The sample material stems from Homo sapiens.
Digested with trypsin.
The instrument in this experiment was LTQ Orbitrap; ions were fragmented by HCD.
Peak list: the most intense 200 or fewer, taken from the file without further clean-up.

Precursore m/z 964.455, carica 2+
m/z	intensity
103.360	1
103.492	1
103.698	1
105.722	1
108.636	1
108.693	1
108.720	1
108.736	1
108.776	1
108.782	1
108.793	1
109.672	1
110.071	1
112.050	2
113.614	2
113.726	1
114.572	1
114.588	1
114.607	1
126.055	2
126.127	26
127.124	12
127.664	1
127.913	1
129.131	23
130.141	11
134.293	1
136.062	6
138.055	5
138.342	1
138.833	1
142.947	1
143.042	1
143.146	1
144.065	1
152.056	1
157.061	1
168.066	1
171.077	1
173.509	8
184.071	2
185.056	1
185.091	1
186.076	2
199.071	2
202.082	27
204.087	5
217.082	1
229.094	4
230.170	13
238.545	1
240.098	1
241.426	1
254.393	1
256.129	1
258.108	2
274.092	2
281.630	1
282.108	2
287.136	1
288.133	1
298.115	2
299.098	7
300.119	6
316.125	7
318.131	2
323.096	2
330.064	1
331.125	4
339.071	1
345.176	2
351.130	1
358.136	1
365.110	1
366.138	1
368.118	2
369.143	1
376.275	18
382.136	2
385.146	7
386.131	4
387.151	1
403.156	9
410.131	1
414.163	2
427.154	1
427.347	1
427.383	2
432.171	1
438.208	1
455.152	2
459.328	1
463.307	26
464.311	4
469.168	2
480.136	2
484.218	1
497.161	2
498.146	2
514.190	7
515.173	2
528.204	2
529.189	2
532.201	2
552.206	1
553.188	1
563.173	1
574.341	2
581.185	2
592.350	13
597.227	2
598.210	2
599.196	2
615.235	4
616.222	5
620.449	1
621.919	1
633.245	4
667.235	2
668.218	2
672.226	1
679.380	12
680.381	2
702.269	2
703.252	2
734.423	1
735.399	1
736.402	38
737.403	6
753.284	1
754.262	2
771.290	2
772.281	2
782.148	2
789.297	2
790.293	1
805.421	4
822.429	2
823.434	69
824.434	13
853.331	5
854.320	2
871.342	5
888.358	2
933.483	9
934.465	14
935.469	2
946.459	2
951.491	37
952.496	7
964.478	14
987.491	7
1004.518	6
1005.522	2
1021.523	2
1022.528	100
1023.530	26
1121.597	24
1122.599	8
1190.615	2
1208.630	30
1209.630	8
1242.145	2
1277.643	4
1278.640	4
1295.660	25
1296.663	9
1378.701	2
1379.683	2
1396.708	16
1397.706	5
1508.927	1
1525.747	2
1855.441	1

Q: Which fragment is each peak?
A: 376.275 [y1 +K(tmt)], 463.307 [y2 +S], 592.350 [y3 +E], 679.380 [y4 +S], 736.402 [y5 +G], 823.434 [y6 +S], 951.491 [y7 +Q], 1022.528 [y8 +A], 1121.597 [y9 +V], 1208.630 [y10 +S], 1295.660 [y11 +S], 1396.708 [y12 +T], 1525.747 [y13 +E], 202.082 [b2 +SN], 316.125 [b3 +N], 403.156 [b4 +S], 532.201 [b5 +E], 633.245 [b6 +T], 574.341 [y3-H2O], 805.421 [y6-H2O], 933.483 [y7-H2O], 934.465 [y7-NH3], 1004.518 [y8-H2O], 1190.615 [y10-H2O], 1277.643 [y11-H2O], 1378.701 [y12-H2O], 1379.683 [y12-NH3], 184.071 [b2-H2O], 185.056 [b2-NH3], 298.115 [b3-H2O], 299.098 [b3-NH3], 385.146 [b4-H2O], 386.131 [b4-NH3], 514.190 [b5-H2O], 515.173 [b5-NH3], 615.235 [b6-H2O], 616.222 [b6-NH3], 702.269 [b7-H2O], 703.252 [b7-NH3], 789.297 [b8-H2O], 288.133 [a3], 199.071 [internal-SE-H2O], 217.082 [internal-SE], 229.094 [internal-NN], 287.136 [internal-AQS], 300.119 [internal-SET-H2O], 318.131 [internal-SET], 331.125 [internal-NSE], 345.176 [internal-SSVA], 432.171 [internal-NSET], 230.170 [intact tag], 126.127 [reporter], 127.124 [reporter], 129.131 [reporter], 130.141 [reporter], 464.311 [y2 13C], 680.381 [y4 13C], 737.403 [y5 13C], 824.434 [y6 13C], 935.469 [y7-NH3 13C], 952.496 [y7 13C], 1005.522 [y8-H2O 13C], 1023.530 [y8 13C], 1122.599 [y9 13C], 1209.630 [y10 13C], 1278.640 [y11-H2O 13C], 1296.663 [y11 13C], 1397.706 [y12 13C]

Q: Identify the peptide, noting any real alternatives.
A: {"SNNSETSSVAQSGSESK(tmt)": "99%"}

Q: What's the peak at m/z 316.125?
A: The annotation at m/z 316.125 is b3, which stands for the first 3 residues (SNN), charge 1+.

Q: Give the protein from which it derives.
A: RanBP2-like and GRIP domain-containing protein 3 (RGPD3, A6NKT7), residues 1580 to 1596 (other genes whose proteins hold it: 4).